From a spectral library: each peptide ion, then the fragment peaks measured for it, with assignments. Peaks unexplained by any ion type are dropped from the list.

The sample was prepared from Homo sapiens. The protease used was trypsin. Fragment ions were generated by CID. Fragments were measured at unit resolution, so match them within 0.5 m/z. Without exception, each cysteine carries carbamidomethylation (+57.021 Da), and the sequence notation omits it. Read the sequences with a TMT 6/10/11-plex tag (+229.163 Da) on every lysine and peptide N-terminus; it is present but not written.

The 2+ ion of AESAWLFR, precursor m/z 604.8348
{175.23, 128} y1
{273.29, 68} a1
{301.22, 155} b1
{305.25, 233} y2-NH3
{322.25, 64} y2
{402.37, 121} a2
{418.31, 124} y3-NH3
{419.37, 25} y3-NH3 isotope
{430.34, 529} b2
{435.31, 51} y3
{489.24, 43} a3
{517.17, 185} b3
{518.35, 47} b3 isotope
{560.29, 68} a4
{570.25, 76} b4-H2O
{588.34, 416} b4
{595.72, 322} prec-H2O++
{621.25, 83} y4
{622.38, 27} y4 isotope
{692.37, 278} y5
{746.43, 76} a5
{774.37, 909} b5
{775.40, 187} b5 isotope
{779.32, 480} y6
{780.42, 271} y6 isotope
{859.50, 40} a6
{887.53, 1000} b6
{888.59, 235} b6 isotope
{908.48, 289} y7
{909.54, 79} y7 isotope
{1034.55, 453} b7
{1035.72, 305} b7 isotope
ID confidence: almost certain, 99%

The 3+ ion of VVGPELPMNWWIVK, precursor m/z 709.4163
{329.23, 22} b1
{376.31, 308} y1
{377.27, 53} y1 isotope
{387.96, 22} y4++
{428.28, 29} b2
{475.36, 596} y2
{476.48, 172} y2 isotope
{570.34, 29} y3-H2O
{588.40, 382} y3
{589.45, 128} y3 isotope
{652.21, 211} y8++
{667.80, 21} b10-H2O++
{677.25, 1000} b10++
{769.96, 329} b11++
{774.40, 185} y4
{775.55, 119} y4 isotope
{824.45, 224} b6
{825.45, 115} b6 isotope
{876.15, 221} b13++
{960.56, 24} y5
{1166.63, 32} b9
{1167.72, 27} b9 isotope
{1352.78, 36} b10
ID confidence: highly likely, 90%